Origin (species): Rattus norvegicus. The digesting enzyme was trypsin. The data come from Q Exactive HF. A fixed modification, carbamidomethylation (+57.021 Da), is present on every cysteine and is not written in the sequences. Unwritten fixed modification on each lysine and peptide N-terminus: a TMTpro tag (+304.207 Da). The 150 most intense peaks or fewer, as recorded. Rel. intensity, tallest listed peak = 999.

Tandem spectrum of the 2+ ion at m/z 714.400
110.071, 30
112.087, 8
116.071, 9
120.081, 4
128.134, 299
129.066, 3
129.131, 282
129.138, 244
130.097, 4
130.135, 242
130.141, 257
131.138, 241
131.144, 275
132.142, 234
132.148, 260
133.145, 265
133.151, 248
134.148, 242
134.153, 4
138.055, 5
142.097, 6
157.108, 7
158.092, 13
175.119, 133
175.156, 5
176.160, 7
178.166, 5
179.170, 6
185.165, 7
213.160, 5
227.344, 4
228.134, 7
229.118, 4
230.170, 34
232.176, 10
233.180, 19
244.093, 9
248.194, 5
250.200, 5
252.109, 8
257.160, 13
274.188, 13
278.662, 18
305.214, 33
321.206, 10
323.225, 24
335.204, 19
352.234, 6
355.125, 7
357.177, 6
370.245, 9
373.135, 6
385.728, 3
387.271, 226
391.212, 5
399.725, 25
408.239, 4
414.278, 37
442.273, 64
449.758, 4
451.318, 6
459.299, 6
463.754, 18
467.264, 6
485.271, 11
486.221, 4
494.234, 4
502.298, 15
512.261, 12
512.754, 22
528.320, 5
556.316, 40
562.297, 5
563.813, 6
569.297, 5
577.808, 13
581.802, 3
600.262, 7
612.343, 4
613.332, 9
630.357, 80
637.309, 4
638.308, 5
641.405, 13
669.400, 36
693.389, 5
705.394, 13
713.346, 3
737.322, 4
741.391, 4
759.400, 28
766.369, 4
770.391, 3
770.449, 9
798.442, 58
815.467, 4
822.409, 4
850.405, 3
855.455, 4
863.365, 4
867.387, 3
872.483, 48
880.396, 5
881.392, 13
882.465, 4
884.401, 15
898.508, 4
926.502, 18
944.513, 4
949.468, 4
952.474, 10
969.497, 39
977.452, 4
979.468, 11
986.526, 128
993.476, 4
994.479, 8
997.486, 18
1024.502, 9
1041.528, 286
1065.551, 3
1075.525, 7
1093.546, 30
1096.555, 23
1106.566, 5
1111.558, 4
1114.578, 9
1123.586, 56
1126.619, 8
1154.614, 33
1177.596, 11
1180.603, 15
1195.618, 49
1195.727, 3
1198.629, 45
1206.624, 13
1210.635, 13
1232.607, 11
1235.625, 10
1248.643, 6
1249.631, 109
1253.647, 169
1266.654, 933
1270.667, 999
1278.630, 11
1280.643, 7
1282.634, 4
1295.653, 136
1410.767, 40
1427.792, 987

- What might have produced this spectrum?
  HNLEQDLVR, probability 0.99

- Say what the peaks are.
  175.12  y1
274.19  y2
387.27  y3
502.30  y4
630.36  y5
759.40  y6
872.48  y7
986.53  y8
442.27  b1
556.32  b2
669.40  b3
798.44  b4
399.73  b4++
926.50  b5
463.75  b5++
1041.53  b6
1154.61  b7
577.81  b7++
157.11  y1-H2O
158.09  y1-NH3
257.16  y2-NH3
370.25  y3-NH3
485.27  y4-NH3
612.34  y5-H2O
613.33  y5-NH3
741.39  y6-H2O
855.46  y7-NH3
969.50  y8-NH3
391.21  b4-NH3++
1024.50  b6-NH3
512.26  b6-H2O++
512.75  b6-NH3++
569.30  b7-NH3++
414.28  a1
528.32  a2
641.41  a3
770.45  a4
898.51  a5
1126.62  a7
705.39  parent-H2O++
1427.79  parent
355.13  int EQD-H2O
357.18  int NLE
373.14  int EQD
486.22  int LEQD
110.07  imm. H
112.09  imm. R-NH3
305.21  whole tag
128.13  reporter
129.13  reporter
129.14  reporter
130.14  reporter
130.14  reporter
131.14  reporter
131.14  reporter
132.14  reporter
132.15  reporter
133.15  reporter
133.15  reporter
134.15  reporter
134.15  reporter

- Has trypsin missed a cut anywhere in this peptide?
  No missed sites.

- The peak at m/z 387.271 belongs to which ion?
  At m/z 387.271 the ion is y3, which denotes the last 3 residues (LVR), charge 1+.

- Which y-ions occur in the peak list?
  y1, y2, y3, y4, y5, y6, y7 and y8.